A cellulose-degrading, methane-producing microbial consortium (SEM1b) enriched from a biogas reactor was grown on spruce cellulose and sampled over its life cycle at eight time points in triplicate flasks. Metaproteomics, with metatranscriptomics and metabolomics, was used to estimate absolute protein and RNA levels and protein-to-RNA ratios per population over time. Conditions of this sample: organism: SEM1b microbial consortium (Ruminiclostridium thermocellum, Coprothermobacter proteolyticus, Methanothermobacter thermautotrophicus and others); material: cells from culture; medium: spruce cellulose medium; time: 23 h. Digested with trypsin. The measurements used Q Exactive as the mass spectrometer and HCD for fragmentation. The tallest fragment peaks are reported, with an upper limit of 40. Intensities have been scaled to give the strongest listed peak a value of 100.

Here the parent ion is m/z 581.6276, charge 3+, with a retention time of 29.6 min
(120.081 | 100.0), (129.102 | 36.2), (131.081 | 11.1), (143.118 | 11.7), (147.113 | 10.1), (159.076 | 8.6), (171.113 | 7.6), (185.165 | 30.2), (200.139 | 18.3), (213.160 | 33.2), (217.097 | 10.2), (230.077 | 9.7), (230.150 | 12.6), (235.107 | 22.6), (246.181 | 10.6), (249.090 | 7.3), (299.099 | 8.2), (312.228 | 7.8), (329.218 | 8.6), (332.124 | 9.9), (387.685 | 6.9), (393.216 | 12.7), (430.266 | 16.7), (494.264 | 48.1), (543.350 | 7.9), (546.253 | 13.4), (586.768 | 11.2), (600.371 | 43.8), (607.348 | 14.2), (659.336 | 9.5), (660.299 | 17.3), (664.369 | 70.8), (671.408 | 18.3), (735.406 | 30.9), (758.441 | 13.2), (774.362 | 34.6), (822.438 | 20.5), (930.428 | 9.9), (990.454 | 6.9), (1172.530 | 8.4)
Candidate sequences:
#1 TKNDSIDFSAGITM[+15.9949]VK: 99%
Monoisotopic mass: 1741.8557 Da | Share of listed intensity explained: 80% | Backbone bonds with an ion: 12 of 15 | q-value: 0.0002 | From protein: Pyrimidine-nucleoside phosphorylase (Cthe_0678, A3DD84) | Location: 367-382 | Taxon: Acetivibrio thermocellus | Residues the ladder does not order: T1-K2, N3-S5
Assignments:
(120.081 | 100.0) imm F, (129.102 | 36.2) y1-H2O, (131.081 | 11.1) internal SA-CO, (143.118 | 11.7) internal GI-CO, (147.113 | 10.1) y1, (159.076 | 8.6) internal SA, (171.113 | 7.6) internal GI, (185.165 | 30.2) ?, (200.139 | 18.3) ?, (213.160 | 33.2) ?, (217.097 | 10.2) internal FS-H2O, (230.077 | 9.7) internal ND, (230.150 | 12.6) b2, (235.107 | 22.6) internal FS, (246.181 | 10.6) y2, (249.090 | 7.3) internal TM[+15.9949], (299.099 | 8.2) ?, (312.228 | 7.8) ?, (329.218 | 8.6) y3-CH4SO, (332.124 | 9.9) ?, (387.685 | 6.9) b7++, (393.216 | 12.7) y3, (430.266 | 16.7) y4-CH4SO, (494.264 | 48.1) y4, (543.350 | 7.9) y5-CH4SO, (546.253 | 13.4) b5, (586.768 | 11.2) ?, (600.371 | 43.8) y6-CH4SO, (607.348 | 14.2) y5, (659.336 | 9.5) b6, (660.299 | 17.3) ?, (664.369 | 70.8) y6, (671.408 | 18.3) y7-CH4SO, (735.406 | 30.9) y7, (758.441 | 13.2) y8-CH4SO, (774.362 | 34.6) b7, (822.438 | 20.5) y8, (930.428 | 9.9) ?, (990.454 | 6.9) b9-H2O, (1172.530 | 8.4) ?